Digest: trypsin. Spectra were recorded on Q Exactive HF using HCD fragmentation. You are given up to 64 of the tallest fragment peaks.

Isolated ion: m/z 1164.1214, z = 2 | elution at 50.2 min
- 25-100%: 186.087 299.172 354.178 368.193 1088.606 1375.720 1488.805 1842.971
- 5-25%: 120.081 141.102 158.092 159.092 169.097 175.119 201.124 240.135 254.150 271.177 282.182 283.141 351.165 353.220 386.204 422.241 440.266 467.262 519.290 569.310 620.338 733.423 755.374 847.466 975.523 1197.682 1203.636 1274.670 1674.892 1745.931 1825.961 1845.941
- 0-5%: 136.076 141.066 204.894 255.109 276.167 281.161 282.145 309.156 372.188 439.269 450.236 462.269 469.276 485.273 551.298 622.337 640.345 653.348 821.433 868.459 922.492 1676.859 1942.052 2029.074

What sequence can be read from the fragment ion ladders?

The neutral mass is 2326.228 Da for the 2+ precursor at m/z 1164.1214.

y fragments, read from the C-terminus, starting with one water and one proton (19.018):
y1 175.119: +156.101 = R
y2 276.167: +101.048 = T
y4 462.269: +186.102 = a gap that may be S + V (this step gives no order)
y5 519.290: +57.021 = G
y6 620.338: +101.048 = T
y7 733.423: +113.085 = L/I
y8 847.466: +114.043 = N
y9 975.523: +128.057 = Q
y10 1088.606: +113.083 = L/I
y11 1203.636: +115.030 = D
y12 1274.670: +71.034 = A
y13 1375.720: +101.050 = T
y14 1488.805: +113.085 = L/I
y15 1674.892: +186.087 = W
y16 1745.931: +71.039 = A
y17 1842.971: +97.040 = P
y18 1942.052: +99.081 = V
y19 2029.074: +87.022 = S
From the end of the y ladder to the whole peptide (MH+): 298.16 = a stretch of undetermined residues

Reading the b ions from the N-terminus, with a proton (1.007) as the start:
b2 186.087: +185.080 = a gap that may be A + N, or G + Q (this step gives no order)
b3 299.172: +113.085 = L/I
b4 386.204: +87.032 = S
b5 485.273: +99.069 = V

Together the steps give <gap 185.080>LSVPAWLTADLQNLTG<gap 186.102>TR, with each open stretch written as its mass. Each L may be isoleucine.

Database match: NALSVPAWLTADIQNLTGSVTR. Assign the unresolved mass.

Gap 185.080 -> NA (185.080)
Gap 186.102 -> SV (186.100)
Its calculated mass is 2326.228 Da, and the precursor gives 2326.228.

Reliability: 99%
Peak annotations: y17 1842.971; b4-H2O 368.193; b3 299.172; b2 186.087; y13 1375.720; y10 1088.606; y14 1488.805; a2 158.092; b5-H2O 467.262; b4 386.204; y12 1274.670; y11 1203.636; y9 975.523; imm(W) 159.092; y6 620.338; y15 1674.892; y8 847.466; internal-PA 169.097; y5 519.290; a3 271.177; y1 175.119; internal-LS 201.124; y16 1745.931; y7 733.423; internal-PAWLT 569.310; y17-NH3 1825.961; internal-PA-CO 141.102; b3-NH3 282.145; b3-H2O 281.161; y2 276.167; internal-IQNL 469.276; y19 2029.074; b5 485.273; y4 462.269; b8-H2O 821.433; y18 1942.052; internal-PAWLTA 640.345